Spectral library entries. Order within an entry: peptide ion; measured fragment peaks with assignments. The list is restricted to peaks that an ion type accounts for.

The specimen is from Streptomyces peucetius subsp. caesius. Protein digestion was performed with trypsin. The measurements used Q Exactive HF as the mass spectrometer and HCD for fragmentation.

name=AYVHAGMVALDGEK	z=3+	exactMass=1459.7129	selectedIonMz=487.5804
m/z|rel. int.|assignment
110.072|100|immonium H
129.103|30|y1-H2O+
130.087|9|y1-NH3+
136.076|29|immonium Y
147.113|19|y1+
167.093|13|y3++
207.113|13|a2+
333.177|26|y3+
448.202|19|y4+
561.286|14|y5+
599.294|18|b6+
632.326|28|y6+
730.334|18|b7+
END
Assignment confidence: secure

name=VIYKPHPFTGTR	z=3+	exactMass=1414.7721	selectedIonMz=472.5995
m/z|rel. int.|assignment
110.072|32|immonium H
112.087|8|immonium R-NH3
120.081|12|immonium F
136.076|27|immonium Y
158.092|18|y1-NH3+
175.119|71|y1+
185.165|86|a2+
207.125|8|int PH-CO
213.160|15|b2+
235.119|67|int PH
292.166|13|int YK
339.679|14|y6++
408.213|14|y7++
434.233|21|y4+
456.735|13|y8++
520.786|8|y9++
526.275|8|int YKPH
581.305|20|y5+
678.357|100|y6+
912.464|52|y8+
END
Assignment confidence: secure

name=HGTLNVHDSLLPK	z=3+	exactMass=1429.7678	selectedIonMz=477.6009
m/z|rel. int.|assignment
110.072|100|immonium H
129.102|52|y1-H2O+
147.113|18|y1+
195.088|15|b2+
199.181|13|int LL-CO
226.154|17|y2-H2O+
227.176|10|int LL
244.166|64|y2+
311.668|13|b6++
437.711|29|b8++
472.222|40|b9-H2O++
481.227|46|b9++
523.259|14|b5+
528.761|15|b10-H2O++
537.771|10|b10++
594.336|12|a6+
622.331|37|b6+
END
Assignment confidence: probable

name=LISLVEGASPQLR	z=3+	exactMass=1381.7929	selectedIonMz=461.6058
m/z|rel. int.|assignment
101.071|11|immonium Q
102.055|19|immonium E
175.119|38|y1+
199.181|69|a2+
227.176|23|b2+
257.161|39|y4++
288.203|14|y2+
296.198|20|b3-H2O+
300.191|11|int SLV
314.207|13|b3+
416.264|19|y3+
513.315|100|y4+
600.349|40|y5+
710.395|15|y7-H2O+
728.406|34|y7+
857.446|21|y8+
END
Assignment confidence: secure

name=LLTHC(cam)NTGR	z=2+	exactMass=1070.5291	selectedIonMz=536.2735
m/z|rel. int.|assignment
86.097|95|immonium L/I
110.072|50|immonium H
158.093|10|y1-NH3+
175.120|20|y1+
199.181|78|a2+
227.176|31|b2+
232.141|8|y2+
372.665|97|y6++
414.184|15|y7-H2O++
423.189|63|y7++
447.232|21|y4+
479.730|23|y8++
527.264|18|p-H2O++
590.230|9|y5-NH3+
607.262|100|y5+
744.321|46|y6+
845.370|72|y7+
END
Assignment confidence: secure

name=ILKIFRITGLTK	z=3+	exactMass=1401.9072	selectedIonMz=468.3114
m/z|rel. int.|assignment
120.081|63|immonium F
129.102|100|y1-H2O+
130.087|28|y1-NH3+
147.113|32|y1+
199.181|53|a2+
201.123|19|y4-NH3++
215.139|6|int IT
227.175|15|b2+
230.150|7|y2-H2O+
233.165|22|int IF-CO
242.185|7|int LK
248.161|23|y2+
261.159|8|int IF
389.253|6|int KIF
524.829|22|y9++
588.877|44|y10++
645.424|17|y11++
935.576|10|y8+
1048.657|12|y9+
END
Assignment confidence: secure